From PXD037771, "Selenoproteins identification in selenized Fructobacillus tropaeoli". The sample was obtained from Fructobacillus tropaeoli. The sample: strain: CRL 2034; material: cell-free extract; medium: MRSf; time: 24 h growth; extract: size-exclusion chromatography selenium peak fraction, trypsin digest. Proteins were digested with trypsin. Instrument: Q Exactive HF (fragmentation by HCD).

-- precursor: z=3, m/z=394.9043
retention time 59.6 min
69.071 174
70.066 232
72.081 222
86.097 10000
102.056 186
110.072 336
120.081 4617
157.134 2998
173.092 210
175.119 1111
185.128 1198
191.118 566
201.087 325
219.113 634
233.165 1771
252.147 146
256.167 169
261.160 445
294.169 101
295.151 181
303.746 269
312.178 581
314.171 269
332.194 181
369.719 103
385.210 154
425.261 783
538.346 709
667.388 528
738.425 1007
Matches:
  LFAIAELIHR: confident
Mods: none | Elemental formula: C56H91N15O13 | Calculated mass: 1181.6921 Da | Share of listed intensity explained: 97% | Cleavages seen: 8 of 9 | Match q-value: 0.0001 | Stretches of unproven order: L1-F2
Labelled peaks:
69.071 174 n/a
70.066 232 n/a
72.081 222 n/a
86.097 10000 imm L/I
102.056 186 imm E
110.072 336 imm H
120.081 4617 imm F
157.134 2998 internal AI-CO
173.092 210 internal AE-CO
175.119 1111 y1
185.128 1198 internal AI
191.118 566 internal FA-CO
201.087 325 internal AE
219.113 634 internal FA
233.165 1771 a2
252.147 146 n/a
256.167 169 internal AIA
261.160 445 b2
294.169 101 y2-H2O
295.151 181 y2-NH3
303.746 269 n/a
312.178 581 y2
314.171 269 internal IAE
332.194 181 b3
369.719 103 y6++
385.210 154 internal AIAE
425.261 783 y3
538.346 709 y4
667.388 528 y5
738.425 1007 y6